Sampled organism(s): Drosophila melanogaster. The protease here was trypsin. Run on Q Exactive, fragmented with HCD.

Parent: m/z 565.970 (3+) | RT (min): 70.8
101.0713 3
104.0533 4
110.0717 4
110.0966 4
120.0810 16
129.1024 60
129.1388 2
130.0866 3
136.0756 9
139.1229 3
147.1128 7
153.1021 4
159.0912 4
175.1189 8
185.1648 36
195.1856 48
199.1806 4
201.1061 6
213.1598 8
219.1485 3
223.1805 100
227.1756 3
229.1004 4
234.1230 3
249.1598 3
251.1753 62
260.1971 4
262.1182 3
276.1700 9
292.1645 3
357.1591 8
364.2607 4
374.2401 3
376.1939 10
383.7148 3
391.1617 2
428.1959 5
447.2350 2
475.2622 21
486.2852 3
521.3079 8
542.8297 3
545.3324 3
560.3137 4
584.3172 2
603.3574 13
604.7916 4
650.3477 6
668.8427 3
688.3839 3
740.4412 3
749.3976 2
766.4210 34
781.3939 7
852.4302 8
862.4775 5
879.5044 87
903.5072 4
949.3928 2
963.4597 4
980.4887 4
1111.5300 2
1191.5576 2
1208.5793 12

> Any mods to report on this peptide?
None.

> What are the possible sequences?
- IVFKPMQAMEFNIK, probability 0.99

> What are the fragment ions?
101.0713 [immonium Q], 104.0533 [immonium M], 120.0810 [immonium F], 129.1024 [y1-H2O], 130.0866 [y1-NH3], 147.1128 [y1], 185.1648 [a2], 213.1598 [b2], 260.1971 [y2], 374.2401 [y3], 521.3079 [y4], 604.7916 [y10 2+], 650.3477 [y5], 668.8427 [y11 2+], 781.3939 [y6], 852.4302 [y7], 963.4597 [y8-NH3], 980.4887 [y8], 1111.5300 [y9], 1191.5576 [y10-NH3], 1208.5793 [y10]

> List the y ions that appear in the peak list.
y1, y2, y3, y4, y5, y6, y7, y8, y9, y10 and y11.

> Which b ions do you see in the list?
b2.

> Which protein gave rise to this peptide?
IP13307p (CG15415, Q4V527), residues 415 to 428; the same sequence is also encoded elsewhere (other genes: 1).

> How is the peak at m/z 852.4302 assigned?
The identity of the m/z 852.4302 peak is y7: the last 7 residues (AMEFNIK), charge 1+.